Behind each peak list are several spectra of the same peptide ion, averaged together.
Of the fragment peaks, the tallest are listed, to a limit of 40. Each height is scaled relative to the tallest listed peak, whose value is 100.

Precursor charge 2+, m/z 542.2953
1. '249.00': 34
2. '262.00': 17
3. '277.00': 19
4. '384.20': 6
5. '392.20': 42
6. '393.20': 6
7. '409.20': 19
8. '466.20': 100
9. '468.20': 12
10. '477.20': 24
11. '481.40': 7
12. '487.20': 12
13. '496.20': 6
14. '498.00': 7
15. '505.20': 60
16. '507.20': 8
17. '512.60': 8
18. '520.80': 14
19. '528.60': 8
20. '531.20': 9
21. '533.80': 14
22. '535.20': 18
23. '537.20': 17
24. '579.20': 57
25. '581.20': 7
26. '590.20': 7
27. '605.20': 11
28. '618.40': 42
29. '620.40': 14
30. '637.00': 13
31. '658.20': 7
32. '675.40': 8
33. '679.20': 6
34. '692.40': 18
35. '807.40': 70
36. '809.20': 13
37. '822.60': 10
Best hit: YLDIIGFSR
ID confidence: 0.99
Modified residues: none; Share of listed intensity explained: 69%; Cleavages seen: 6 of 8; Stretches of unproven order: Y1-L2, S8-R9
Peak identities:
ion	m/z
a2	249.00
y2	262.00
b2	277.00
b3	392.20
b3 isotope	393.20
y3	409.20
y4	466.20
a4	477.20
b4-H2O	487.20
b4	505.20
y5	579.20
b5	618.40
y6	692.40
y7	807.40

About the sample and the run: Biological source: Danio rerio. Acquired with CID fragmentation. Fragment m/z values are accurate only to about 0.5.